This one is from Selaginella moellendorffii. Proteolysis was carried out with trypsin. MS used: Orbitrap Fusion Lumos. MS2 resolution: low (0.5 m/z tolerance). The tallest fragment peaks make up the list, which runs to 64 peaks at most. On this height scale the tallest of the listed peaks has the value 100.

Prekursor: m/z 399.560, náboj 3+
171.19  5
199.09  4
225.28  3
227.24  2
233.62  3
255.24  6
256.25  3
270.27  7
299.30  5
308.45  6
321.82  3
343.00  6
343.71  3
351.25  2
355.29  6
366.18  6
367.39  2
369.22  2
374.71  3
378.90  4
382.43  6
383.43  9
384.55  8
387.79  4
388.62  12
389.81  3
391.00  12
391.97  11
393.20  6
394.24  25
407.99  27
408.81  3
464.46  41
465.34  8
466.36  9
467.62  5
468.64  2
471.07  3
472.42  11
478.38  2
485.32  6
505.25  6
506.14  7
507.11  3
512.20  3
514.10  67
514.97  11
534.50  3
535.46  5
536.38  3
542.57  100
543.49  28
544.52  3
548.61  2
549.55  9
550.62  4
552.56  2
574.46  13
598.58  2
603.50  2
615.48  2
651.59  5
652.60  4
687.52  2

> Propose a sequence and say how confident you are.
IGVLPNHPGHR
Reliability: near certain, 99%

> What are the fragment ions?
369.22 y3 | 466.36 y4 | 603.50 y5 | 407.99 y7^2 | 464.46 y8^2 | 514.10 y9^2 | 542.57 y10^2 | 171.19 b2 | 270.27 b3 | 383.43 b4

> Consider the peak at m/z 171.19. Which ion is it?
m/z: 171.19 | Ion: b2 | Description: the first 2 residues (IG), charge 1+

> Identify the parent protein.
Rab family GTPase (Rab2-1, D8R4N2), residues 187 to 197.

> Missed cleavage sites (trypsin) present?
Missed cleavages: none.

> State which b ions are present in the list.
b2, b3 and b4.